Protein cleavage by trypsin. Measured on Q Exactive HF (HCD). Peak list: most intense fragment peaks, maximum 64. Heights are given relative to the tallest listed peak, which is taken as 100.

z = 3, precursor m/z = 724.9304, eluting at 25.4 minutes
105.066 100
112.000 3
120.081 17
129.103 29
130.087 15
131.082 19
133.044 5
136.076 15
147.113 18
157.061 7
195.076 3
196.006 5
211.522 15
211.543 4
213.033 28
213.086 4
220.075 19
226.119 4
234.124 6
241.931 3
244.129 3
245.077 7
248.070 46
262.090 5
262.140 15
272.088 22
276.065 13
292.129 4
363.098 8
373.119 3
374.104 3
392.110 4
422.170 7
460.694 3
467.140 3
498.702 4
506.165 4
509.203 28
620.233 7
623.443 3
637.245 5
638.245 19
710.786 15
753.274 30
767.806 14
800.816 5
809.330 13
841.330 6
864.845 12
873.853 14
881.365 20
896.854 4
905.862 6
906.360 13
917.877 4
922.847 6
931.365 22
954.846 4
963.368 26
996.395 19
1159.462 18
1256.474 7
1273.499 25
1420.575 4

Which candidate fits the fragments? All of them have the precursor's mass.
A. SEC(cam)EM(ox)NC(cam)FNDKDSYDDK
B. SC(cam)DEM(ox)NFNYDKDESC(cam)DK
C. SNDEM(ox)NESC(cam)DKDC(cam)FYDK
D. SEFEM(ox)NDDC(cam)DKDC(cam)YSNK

Best fit: B
The b and y ion matches total 3 for A, 20 for B, 2 for C and 2 for D.

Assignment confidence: very high
Peaks accounted for: 120.081 immonium F | 129.103 y1-H2O | 130.087 y1-NH3 | 133.044 immonium C(cam) | 136.076 immonium Y | 147.113 y1 | 220.075 a2 | 244.129 y2-H2O | 245.077 internal DE | 248.070 b2 | 262.140 y2 | 276.065 internal C(cam)D | 363.098 b3 | 374.104 internal DEM(ox)-H2O | 392.110 internal DEM(ox) | 422.170 y3 | 498.702 y8++ | 509.203 y4 | 620.233 y5-H2O | 637.245 y10++ | 638.245 y5 | 710.786 y11++ | 753.274 y6 | 767.806 y12++ | 809.330 y13-CH4SO++ | 841.330 y13++ | 873.853 y14-CH4SO++ | 881.365 y7 | 896.854 y14-H2O++ | 905.862 y14++ | 931.365 y15-CH4SO++ | 954.846 y15-NH3++ | 963.368 y15++ | 996.395 y8 | 1159.462 y9 | 1256.474 y10-NH3 | 1273.499 y10 | 1420.575 y11